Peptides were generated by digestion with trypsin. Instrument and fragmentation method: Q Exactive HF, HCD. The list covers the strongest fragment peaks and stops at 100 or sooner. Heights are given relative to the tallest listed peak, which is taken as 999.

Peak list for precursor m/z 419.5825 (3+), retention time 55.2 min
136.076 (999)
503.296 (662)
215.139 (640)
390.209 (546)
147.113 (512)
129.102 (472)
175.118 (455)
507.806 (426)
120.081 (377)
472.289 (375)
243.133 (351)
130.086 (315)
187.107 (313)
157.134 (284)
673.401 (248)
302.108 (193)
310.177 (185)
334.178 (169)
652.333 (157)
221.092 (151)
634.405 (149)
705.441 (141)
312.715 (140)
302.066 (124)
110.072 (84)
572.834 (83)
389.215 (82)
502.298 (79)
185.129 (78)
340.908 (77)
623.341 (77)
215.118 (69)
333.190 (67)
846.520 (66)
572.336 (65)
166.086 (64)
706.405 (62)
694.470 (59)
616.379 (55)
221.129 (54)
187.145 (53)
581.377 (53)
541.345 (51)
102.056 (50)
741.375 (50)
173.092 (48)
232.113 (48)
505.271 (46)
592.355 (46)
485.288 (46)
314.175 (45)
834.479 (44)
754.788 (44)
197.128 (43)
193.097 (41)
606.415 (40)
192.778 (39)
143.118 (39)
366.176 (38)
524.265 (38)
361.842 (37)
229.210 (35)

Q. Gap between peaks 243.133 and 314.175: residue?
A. The gap amounts to 71.042; the matching residue is alanine (A) at residue mass 71.037.

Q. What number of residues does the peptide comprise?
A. Residues: 11.

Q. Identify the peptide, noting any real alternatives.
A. LEAPGRPILYK (0.99)

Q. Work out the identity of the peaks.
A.
102.056,imm(E)
129.102,y1-H2O
130.086,y1-NH3
136.076,imm(Y)
147.113,y1
215.139,a2
243.133,b2
310.177,y2
314.175,b3
472.289,y8²⁺
507.806,y9²⁺
572.336,y10²⁺
572.834,y10²⁺ isotope
616.379,y5-NH3
634.405,int PGRPIL
834.479,b8
846.520,y7
Likely co-fragmented peptide: YGILGTGR/2 at m/z 418.73, with y1 175.118, b2 221.092, y3 333.190, b3 334.178, y4 390.209, y5 503.296, y7 673.401